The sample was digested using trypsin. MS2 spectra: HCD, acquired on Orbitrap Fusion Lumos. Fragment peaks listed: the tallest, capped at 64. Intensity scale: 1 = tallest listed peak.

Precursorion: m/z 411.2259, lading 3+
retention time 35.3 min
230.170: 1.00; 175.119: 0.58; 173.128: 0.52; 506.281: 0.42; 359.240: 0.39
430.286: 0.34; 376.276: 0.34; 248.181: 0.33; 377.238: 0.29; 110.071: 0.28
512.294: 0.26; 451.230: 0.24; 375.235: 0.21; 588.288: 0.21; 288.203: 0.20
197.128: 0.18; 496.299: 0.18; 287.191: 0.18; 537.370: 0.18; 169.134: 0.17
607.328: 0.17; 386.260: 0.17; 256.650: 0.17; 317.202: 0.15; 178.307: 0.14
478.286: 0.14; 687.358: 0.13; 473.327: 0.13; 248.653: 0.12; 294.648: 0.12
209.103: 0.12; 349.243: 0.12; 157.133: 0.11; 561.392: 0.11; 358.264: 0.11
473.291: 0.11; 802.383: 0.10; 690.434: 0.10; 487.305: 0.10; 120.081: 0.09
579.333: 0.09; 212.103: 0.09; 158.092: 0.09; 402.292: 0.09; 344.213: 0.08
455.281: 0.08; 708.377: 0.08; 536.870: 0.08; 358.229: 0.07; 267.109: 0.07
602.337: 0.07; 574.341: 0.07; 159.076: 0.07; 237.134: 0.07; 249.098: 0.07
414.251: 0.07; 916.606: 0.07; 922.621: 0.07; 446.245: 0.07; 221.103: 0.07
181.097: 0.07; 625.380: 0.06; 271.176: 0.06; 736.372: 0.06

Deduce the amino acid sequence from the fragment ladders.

With a charge of 3+, the precursor at m/z 411.2259 amounts to 1230.656 Da as a neutral molecule.

The y-ion series, read from the C-terminus, with a start of 19.018 (water plus a proton):
y1 175.119: +156.101 = R
y2 288.203: +113.084 = L/I
y3 359.240: +71.037 = A
y4 496.299: +137.059 = H
Beyond the last y ion, up to the whole peptide (MH+): 735.36 = an unassigned stretch

The b series goes from the N-terminus, and its starting value is a proton (1.007):
b1 377.238: +376.231 = F with the terminal +229.16
b2 506.281: +129.043 = E
b3 607.328: +101.047 = T
b4 736.372: +129.044 = E

So the match is (+229.16)-FETEHALR, and its mass works out to 1230.656 Da. The ladders do not distinguish L from I.

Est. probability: 99%
Peak annotations: 175.119 (y1), 288.203 (y2), 359.240 (y3), 496.299 (y4), 248.653 (y4++), 377.238 (b1), 506.281 (b2), 607.328 (b3), 736.372 (b4), 158.092 (y1-NH3), 271.176 (y2-NH3), 708.377 (y6-H2O), 349.243 (a1), 478.286 (a2), 579.333 (a3), 451.230 (int(EHAL)), 110.071 (immonium H), 120.081 (immonium F), 230.170 (whole tag)